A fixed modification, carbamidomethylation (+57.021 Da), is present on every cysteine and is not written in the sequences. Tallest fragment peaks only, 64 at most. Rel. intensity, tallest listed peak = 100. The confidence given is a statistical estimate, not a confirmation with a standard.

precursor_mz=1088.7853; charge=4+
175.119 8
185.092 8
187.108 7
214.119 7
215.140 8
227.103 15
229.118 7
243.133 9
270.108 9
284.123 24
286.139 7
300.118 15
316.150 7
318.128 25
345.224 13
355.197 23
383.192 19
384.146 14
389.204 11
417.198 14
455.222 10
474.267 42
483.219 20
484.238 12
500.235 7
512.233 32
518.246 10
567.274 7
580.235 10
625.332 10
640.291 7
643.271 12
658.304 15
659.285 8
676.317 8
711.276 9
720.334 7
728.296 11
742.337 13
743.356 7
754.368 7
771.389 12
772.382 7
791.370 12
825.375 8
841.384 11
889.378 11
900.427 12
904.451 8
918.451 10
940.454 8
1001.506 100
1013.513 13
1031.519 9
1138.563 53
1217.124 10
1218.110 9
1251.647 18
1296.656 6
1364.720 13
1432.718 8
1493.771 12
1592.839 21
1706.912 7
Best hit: TTDVTGTIELPEGVEMVM[Oxidation]PGDNVNMIVELIHPIAMDEGLR
Assignment confidence: 0.50
Other candidates: TTDVTGTIELPEGVEM[Oxidation]VMPGDNVNMIVELIHPIAMDEGLR, 0.40; TTDVTGTIELPEGVEMVMPGDNVNM[Oxidation]IVELIHPIAMDEGLR, 0.05
From protein: Elongation factor Tu (tufB, B4F1I0) | Protein positions: 335-374 | Taxon: Proteus mirabilis | Neutral mass: 4351.112 Da
Marked peaks, taking the likeliest candidate:
175.119 8 y1
185.092 8 b2-H2O
187.108 7 ?
214.119 7 internal NV
215.140 8 internal TI
227.103 15 internal PE
229.118 7 internal VE
243.133 9 internal IE
270.108 9 internal PGD
284.123 24 internal PEG
286.139 7 internal EGV
300.118 15 b3-H2O
316.150 7 internal TDV
318.128 25 b3
345.224 13 y3
355.197 23 ?
383.192 19 internal PEGV
384.146 14 ?
389.204 11 a4
417.198 14 b4
455.222 10 ?
474.267 42 y4
483.219 20 internal PGDNV
484.238 12 ?
500.235 7 b5-H2O
512.233 32 internal PEGVE
518.246 10 b5
567.274 7 ?
580.235 10 ?
625.332 10 ?
640.291 7 ?
643.271 12 internal PEGVEM
658.304 15 b7-H2O
659.285 8 ?
676.317 8 b7
711.276 9 ?
720.334 7 y6
728.296 11 ?
742.337 13 ?
743.356 7 ?
754.368 7 ?
771.389 12 b8-H2O
772.382 7 ?
791.370 12 y7
825.375 8 ?
841.384 11 ?
889.378 11 ?
900.427 12 b9-H2O
904.451 8 y8
918.451 10 b9
940.454 8 ?
1001.506 100 y9
1013.513 13 y27+++
1031.519 9 b10
1138.563 53 y10
1217.124 10 y22++
1218.110 9 ?
1251.647 18 y11
1296.656 6 ?
1364.720 13 y12
1432.718 8 ?
1493.771 12 y13
1592.839 21 y14
1706.912 7 ?

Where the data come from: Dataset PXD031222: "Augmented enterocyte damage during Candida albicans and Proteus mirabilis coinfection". Organisms in this study: Candida albicans and Proteus mirabilis HI4320. The sample was digested using trypsin. The peptides were measured on Q Exactive HF.